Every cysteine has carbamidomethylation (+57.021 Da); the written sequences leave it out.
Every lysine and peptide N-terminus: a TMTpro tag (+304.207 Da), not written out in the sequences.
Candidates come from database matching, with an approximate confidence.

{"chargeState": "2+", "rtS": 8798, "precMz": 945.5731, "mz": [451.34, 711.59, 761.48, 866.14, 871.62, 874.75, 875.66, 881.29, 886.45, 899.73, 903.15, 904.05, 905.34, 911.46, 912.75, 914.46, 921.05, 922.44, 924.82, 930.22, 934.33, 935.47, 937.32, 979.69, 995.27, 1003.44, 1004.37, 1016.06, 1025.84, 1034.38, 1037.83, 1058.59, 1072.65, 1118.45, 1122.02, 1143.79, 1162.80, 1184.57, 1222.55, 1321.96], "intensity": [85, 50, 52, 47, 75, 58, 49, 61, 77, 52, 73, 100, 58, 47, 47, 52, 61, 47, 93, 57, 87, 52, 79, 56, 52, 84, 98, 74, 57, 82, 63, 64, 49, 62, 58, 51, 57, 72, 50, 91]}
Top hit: TAQNFLSIFLK
Chance of being right: 0.90
Other contenders: none in contention
Backbone bonds with an ion: 3 of 10 | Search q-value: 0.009 | Species: Homo sapiens | Residues whose order the peaks leave open: T1-L6, S7-I8, F9-L10
Assignments: 451.34 (y1), 979.69 (b6), 711.59 (y3), 911.46 (y5)

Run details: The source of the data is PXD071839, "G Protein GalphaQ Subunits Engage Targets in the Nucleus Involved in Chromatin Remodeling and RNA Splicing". Species of origin: Homo sapiens. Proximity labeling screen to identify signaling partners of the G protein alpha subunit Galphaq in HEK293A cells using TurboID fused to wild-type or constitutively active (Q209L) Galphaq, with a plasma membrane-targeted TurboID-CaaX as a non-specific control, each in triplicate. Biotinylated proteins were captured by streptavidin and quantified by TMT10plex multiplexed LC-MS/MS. The sample: strain: HEK293A; material: cells; extract: streptavidin pulldown of biotinylated proteins; multiplexed conditions: Galphaq(Q209L)-TurboID, Galphaq(wild type)-TurboID, TurboID-CaaX control. The digesting enzyme was trypsin. Setup: Orbitrap Fusion, CID. Fragment masses are of low resolution, good to about 0.5 m/z.